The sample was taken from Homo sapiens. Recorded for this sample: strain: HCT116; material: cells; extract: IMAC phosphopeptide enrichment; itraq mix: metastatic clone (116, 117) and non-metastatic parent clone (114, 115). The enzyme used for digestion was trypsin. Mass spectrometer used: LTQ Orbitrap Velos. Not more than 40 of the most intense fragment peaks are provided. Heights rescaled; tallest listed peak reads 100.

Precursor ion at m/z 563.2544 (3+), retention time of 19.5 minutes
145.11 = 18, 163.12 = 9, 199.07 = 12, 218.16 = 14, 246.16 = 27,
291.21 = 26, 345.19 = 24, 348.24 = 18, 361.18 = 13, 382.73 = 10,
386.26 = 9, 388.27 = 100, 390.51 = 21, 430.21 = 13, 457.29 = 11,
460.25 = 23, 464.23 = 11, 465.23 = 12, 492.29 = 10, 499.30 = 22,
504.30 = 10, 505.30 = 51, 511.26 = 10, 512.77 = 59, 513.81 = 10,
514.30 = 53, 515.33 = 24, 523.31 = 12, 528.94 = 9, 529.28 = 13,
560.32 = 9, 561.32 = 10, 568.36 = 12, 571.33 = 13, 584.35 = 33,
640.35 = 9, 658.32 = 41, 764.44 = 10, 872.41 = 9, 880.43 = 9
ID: [iTRAQ4plex]-AEPSEVDM[Oxidation]NS[Phospho]PK[iTRAQ4plex] (confidence 99%)
Chemical formula: C61[13C]6H111N16[15N]2O28PS; Mass error: -0.1 ppm; Protein: Nucleolar RNA helicase 2 (DDX21, Q9NR30); Protein positions: 62-73; Measured neutral mass: 1686.741 Da
Marked peaks:
tag ion: 145.11
y1: 291.21
b2: 345.19
y2: 388.27
y3-H3PO4: 457.29
b4-H2O: 511.26
b4: 529.28
y4-H3PO4: 571.33
b5: 658.32
b7: 872.41